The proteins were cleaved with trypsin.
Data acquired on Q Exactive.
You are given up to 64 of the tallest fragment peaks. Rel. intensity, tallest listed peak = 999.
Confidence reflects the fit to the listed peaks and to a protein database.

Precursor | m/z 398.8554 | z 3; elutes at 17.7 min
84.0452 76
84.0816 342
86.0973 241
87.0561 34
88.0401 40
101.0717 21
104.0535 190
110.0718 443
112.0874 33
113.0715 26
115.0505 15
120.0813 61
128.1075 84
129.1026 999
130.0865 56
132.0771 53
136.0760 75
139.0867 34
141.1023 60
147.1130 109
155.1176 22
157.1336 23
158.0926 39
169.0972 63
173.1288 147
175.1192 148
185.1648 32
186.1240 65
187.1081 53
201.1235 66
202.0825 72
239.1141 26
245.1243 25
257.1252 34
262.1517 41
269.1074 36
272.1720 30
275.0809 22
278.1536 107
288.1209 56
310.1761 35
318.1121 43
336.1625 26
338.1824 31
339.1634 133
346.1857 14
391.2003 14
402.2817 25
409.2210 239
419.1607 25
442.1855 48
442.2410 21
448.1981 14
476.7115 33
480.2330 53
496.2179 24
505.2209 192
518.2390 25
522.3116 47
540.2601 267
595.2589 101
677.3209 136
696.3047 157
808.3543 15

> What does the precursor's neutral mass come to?
Take the m/z, subtract 1.00728, multiply what remains by 3, and you get 1193.544 Da.

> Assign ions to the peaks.
imm H 110.07 | imm K-NH3 84.08 | y4 540.26 | y3 409.22 | y9++ 505.22 | imm M 104.05 | y1 175.12 | y5 677.32 | y5++ 339.16 | internal-GGS 202.08 | b2 186.12 | b2-NH3 169.10 | imm F 120.08 | y2 262.15 | y1-NH3 158.09 | imm R-NH3 112.09 | y8++ 476.71 | b3-H2O++ 113.07 | b6 518.24 | y2-NH3 245.12 | y9-H2O++ 496.22 | y6 808.35 | y7++ 448.20

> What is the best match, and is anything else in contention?
GKGGSMHMFSR (prob. 99%)

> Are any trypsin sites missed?
1 missed: after K2.

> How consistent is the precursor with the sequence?
The theoretical m/z is 398.8551, which gives an error of +0.8 ppm.